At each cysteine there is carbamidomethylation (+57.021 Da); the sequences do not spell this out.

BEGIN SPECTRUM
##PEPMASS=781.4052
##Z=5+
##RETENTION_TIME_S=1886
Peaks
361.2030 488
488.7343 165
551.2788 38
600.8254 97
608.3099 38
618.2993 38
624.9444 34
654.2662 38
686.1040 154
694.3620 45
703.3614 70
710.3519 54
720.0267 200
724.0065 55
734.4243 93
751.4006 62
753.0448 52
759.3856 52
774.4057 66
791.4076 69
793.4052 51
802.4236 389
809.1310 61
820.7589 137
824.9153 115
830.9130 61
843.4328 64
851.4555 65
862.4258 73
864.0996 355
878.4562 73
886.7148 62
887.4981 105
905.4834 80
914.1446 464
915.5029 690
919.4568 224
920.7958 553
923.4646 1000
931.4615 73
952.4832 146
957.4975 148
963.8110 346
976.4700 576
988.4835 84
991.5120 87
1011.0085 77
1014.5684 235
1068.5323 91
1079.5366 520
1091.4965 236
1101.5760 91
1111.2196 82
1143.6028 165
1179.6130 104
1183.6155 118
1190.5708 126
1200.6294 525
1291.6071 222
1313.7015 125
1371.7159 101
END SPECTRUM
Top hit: VINDRFGIVEGLMTTVHSITATQKTVDGPSMKDWR
Estimated confidence: very high, 99%
PTMs: none; Formula: C170H276N48O53S2; Calculated mass: 3901.9819 Da; Explained intensity: 63%; Measured neutral mass: 3901.990 Da; Order not shown by the fragments: V1-G7, M13-T14, S18-A21, T22-Q23, P29-D33, W34-R35
Assignments: {"y2": 361.2030, "y8^2": 488.7343, "b11^2": 600.8254, "y12^2": 710.3519, "y19^3": 720.0267, "y20^3": 753.0448, "b7": 802.4236, "y14^2": 824.9153, "y23^3": 864.0996, "b8": 915.5029, "y7": 919.4568, "y25^3": 920.7958, "y26^3": 963.8110, "y8": 976.4700, "y18^2": 1011.0085, "b9": 1014.5684, "y19^2": 1079.5366, "y9": 1091.4965, "b10": 1143.6028, "y21^2": 1179.6130, "b11-NH3": 1183.6155, "y10": 1190.5708, "b11": 1200.6294, "y11": 1291.6071, "b12": 1313.7015, "y25-H2O^2": 1371.7159}

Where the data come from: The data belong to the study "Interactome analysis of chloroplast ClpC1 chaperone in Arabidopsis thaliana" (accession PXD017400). Biological source: Arabidopsis thaliana. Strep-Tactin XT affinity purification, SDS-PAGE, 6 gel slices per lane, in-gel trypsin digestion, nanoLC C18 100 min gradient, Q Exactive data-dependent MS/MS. Experimental condition: material: rosette leaf, StrepTactin affinity eluate. Protease used: trypsin. Data acquired on Q Exactive.